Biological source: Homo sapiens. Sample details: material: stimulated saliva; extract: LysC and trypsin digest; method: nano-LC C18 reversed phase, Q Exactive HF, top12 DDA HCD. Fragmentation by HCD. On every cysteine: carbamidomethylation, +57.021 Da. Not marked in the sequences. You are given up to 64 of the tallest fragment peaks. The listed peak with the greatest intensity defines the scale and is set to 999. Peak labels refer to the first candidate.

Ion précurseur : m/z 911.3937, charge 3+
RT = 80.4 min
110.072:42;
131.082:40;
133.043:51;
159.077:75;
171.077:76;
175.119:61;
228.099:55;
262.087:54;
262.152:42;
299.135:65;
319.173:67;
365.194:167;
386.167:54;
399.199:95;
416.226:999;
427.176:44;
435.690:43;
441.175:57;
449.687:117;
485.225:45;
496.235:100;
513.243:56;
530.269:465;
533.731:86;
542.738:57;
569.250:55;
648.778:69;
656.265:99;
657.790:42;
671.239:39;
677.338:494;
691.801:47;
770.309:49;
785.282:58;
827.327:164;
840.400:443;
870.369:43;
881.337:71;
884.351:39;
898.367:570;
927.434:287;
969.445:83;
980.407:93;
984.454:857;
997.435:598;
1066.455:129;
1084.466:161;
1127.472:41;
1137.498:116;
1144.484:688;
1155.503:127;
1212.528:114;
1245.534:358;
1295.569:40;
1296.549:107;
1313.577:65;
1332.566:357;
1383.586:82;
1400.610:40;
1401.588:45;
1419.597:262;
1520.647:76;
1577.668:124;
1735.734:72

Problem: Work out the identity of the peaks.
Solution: y1 (175.12) | y2 (262.15) | y3 (319.17) | y4 (416.23) | y5 (530.27) | y6 (677.34) | y7 (840.40) | y8 (927.43) | y9 (984.45) | y10 (1144.48) | y11 (1245.53) | y12 (1332.57) | y13 (1419.60) | y14 (1520.65) | y15 (1577.67) | y17 (1735.73) | b3 (365.19) | b4 (496.24) | b5 (656.27) | b7 (827.33) | b8 (898.37) | b8++ (449.69) | b9 (997.44) | b10 (1084.47) | b10++ (542.74) | b11 (1155.50) | b12 (1212.53) | b13 (1313.58) | b14 (1400.61) | y4-NH3 (399.20) | y5-NH3 (513.24) | y13-H2O (1401.59) | b8-NH3 (881.34) | b8-NH3++ (441.18) | b9-NH3 (980.41) | b10-H2O (1066.46) | b10-H2O++ (533.73) | b11-H2O (1137.50) | b11-H2O++ (569.25) | b13-H2O (1295.57) | b13-NH3 (1296.55) | b13-NH3++ (648.78) | b14-NH3 (1383.59) | b14-H2O++ (691.80) | a8 (870.37) | a9 (969.45) | internal SA-CO (131.08) | internal SA (159.08) | internal TC (262.09) | immonium H (110.07) | immonium C(cam) (133.04)

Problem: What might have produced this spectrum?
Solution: INHMCGNAVSAGTSSTCGSYFNPGSR
P(correct): 99%

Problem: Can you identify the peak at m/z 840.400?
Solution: The signal at m/z 840.400 corresponds to y7, namely the last 7 residues (YFNPGSR), charge 1+.